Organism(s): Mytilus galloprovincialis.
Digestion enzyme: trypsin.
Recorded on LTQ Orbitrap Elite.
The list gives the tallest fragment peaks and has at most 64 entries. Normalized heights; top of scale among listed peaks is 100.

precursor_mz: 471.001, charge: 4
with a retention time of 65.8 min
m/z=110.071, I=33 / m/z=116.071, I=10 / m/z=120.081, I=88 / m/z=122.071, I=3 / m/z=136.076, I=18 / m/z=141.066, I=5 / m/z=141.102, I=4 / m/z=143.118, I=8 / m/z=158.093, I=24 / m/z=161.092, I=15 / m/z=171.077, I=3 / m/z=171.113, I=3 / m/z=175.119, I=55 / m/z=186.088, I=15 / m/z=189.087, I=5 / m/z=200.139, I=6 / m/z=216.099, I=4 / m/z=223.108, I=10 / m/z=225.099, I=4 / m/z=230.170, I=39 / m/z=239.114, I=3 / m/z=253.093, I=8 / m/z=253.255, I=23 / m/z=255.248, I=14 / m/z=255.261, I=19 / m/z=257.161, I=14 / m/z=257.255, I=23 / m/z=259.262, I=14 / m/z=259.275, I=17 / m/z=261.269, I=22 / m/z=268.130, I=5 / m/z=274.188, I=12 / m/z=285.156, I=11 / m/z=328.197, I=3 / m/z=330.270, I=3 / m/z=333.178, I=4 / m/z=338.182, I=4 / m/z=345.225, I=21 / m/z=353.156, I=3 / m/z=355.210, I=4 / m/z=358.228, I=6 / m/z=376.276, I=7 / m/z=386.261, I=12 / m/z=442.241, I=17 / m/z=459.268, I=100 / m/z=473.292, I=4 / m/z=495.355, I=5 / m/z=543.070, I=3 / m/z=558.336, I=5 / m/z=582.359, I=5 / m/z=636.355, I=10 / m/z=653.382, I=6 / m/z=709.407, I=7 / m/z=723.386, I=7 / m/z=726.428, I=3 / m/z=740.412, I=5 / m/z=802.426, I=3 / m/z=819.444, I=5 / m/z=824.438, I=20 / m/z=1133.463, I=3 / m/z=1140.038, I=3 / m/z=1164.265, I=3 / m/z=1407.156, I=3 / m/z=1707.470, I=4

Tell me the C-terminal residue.
The residue is arginine (R).

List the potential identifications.
TSYK(tmt)DHTNFVNAVR
Match confidence: confident

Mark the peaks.
175.119 is y1 | 274.188 is y2 | 345.225 is y3 | 459.268 is y4 | 558.336 is y5 | 819.444 is y7 | 189.087 is b2 | 709.407 is b4 | 355.210 is b4²⁺ | 824.438 is b5 | 158.093 is y1-NH3 | 257.161 is y2-NH3 | 328.197 is y3-NH3 | 442.241 is y4-NH3 | 802.426 is y7-NH3 | 171.077 is b2-H2O | 161.092 is a2 | 143.118 is int(AV-CO) | 171.113 is int(AV) | 186.088 is int(NA) | 216.099 is int(TN) | 225.099 is int(DH-CO) | 239.114 is int(HT) | 253.093 is int(DH) | 285.156 is int(VNA) | 353.156 is int(HTN) | 473.292 is int(K(tmt)D) | 636.355 is int(YK(tmt)D) | 723.386 is int(SYK(tmt)D) | 110.071 is imm(H) | 120.081 is imm(F) | 136.076 is imm(Y) | 230.170 is whole tag

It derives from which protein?
Actin-interacting protein 1 (MGAL_10B076930, A0A8B6HDB4), residues 184 to 197.

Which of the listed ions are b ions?
b2, b4 and b5.

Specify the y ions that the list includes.
y1, y2, y3, y4, y5 and y7.

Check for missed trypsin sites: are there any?
Yes, 1; the enzyme did not cut after K4.